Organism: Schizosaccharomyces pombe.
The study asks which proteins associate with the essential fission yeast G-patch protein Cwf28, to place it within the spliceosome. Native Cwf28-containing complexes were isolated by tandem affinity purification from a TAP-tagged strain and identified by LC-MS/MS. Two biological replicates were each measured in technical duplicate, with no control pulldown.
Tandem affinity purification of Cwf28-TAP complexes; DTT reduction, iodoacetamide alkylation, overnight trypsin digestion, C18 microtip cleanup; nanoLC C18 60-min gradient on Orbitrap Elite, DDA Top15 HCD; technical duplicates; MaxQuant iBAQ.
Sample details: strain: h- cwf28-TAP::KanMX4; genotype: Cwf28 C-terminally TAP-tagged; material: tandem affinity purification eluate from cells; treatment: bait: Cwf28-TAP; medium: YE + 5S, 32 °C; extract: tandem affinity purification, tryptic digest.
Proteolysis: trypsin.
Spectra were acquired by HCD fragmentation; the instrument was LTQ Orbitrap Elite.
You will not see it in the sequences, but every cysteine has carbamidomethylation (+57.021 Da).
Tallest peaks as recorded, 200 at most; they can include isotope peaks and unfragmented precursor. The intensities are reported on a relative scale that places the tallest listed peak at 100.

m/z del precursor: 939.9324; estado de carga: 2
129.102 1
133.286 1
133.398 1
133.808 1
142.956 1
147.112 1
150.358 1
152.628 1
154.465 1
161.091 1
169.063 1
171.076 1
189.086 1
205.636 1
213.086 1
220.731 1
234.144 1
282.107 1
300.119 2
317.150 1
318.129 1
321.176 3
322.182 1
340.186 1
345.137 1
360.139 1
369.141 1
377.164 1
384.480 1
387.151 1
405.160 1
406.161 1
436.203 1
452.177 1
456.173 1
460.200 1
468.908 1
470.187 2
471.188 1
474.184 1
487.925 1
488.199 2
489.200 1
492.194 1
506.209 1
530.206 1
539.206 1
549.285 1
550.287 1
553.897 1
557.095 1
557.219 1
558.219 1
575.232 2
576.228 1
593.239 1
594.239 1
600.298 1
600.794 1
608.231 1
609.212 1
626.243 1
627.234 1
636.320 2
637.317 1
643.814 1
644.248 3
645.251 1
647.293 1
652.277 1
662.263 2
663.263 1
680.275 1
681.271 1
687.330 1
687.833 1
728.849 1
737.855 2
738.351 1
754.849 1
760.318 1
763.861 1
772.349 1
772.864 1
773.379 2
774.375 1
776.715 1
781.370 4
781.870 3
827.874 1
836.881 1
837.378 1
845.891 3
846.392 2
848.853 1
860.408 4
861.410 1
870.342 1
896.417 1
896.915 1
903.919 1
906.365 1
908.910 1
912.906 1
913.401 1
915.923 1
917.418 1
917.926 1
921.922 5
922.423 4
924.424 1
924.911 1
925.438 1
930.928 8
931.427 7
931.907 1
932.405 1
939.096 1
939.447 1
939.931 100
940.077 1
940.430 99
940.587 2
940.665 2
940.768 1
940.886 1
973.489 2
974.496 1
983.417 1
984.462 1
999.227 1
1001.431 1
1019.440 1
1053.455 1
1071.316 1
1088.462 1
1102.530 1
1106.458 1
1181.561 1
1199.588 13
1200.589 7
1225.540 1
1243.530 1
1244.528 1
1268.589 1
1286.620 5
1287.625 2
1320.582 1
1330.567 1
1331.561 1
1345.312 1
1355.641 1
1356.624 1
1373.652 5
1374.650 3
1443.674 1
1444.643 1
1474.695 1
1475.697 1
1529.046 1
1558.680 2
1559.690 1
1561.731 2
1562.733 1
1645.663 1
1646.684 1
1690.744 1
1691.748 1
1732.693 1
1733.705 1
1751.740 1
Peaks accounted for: y1 147.112; y2 234.144; y3 321.176; y4 436.203; y5 549.285; y6 636.320; y7 773.379; y8 860.408; y9 973.489; y10 1102.530; y11 1199.588; y11++ 600.298; y12 1286.620; y12++ 643.814; y13 1373.652; y13++ 687.330; y14 1474.695; y14++ 737.855; y15 1561.731; y15++ 781.370; y16++ 845.891; y17++ 896.417; b2 189.086; b3 318.129; b4 405.160; b5 506.209; b6 593.239; b7 680.275; b9 906.365; b10 1019.440; b12 1243.530; b13 1330.567; b15 1558.680; y1-H2O 129.102; y13-H2O 1355.641; y13-NH3 1356.624; y14-H2O++ 728.849; y15-NH3++ 772.864; y16-H2O++ 836.881; b2-H2O 171.076; b3-H2O 300.119; b4-H2O 387.151; b5-H2O 488.199; b6-H2O 575.232; b7-H2O 662.263; b10-H2O 1001.431; b11-H2O 1088.462; b12-H2O 1225.540; a2 161.091; a4 377.164; a7 652.277; p-H2O++ 930.928; p++ 939.931; PEL internal 340.186; y3 iso1 322.182; b4 iso1 406.161; b5-H2O iso1 489.200; y5 iso1 550.287; b6 iso1 594.239; y11++ iso1 600.794; b7-H2O iso1 663.263; y13++ iso1 687.833; y14++ iso1 738.351; y15++ iso1 781.870; y16-H2O++ iso1 837.378; y16++ iso1 846.392; y8 iso1 861.410; y17++ iso1 896.915; p-H2O++ iso1 931.427; p++ iso1 940.430; y9 iso1 974.496; y11 iso1 1200.589; b12 iso1 1244.528; y12 iso1 1287.625; b13 iso1 1331.561; y13 iso1 1374.650; y14 iso1 1475.697; b15 iso1 1559.690; y15 iso1 1562.733
Hits:
- STESTSSPELSHSLDSSK	confident, 99%
Mods: none | Monoisotopic mass: 1877.8490 Da | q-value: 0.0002 | Species: Schizosaccharomyces pombe | Neutral mass: 1877.850 Da | Residues whose order the peaks leave open: none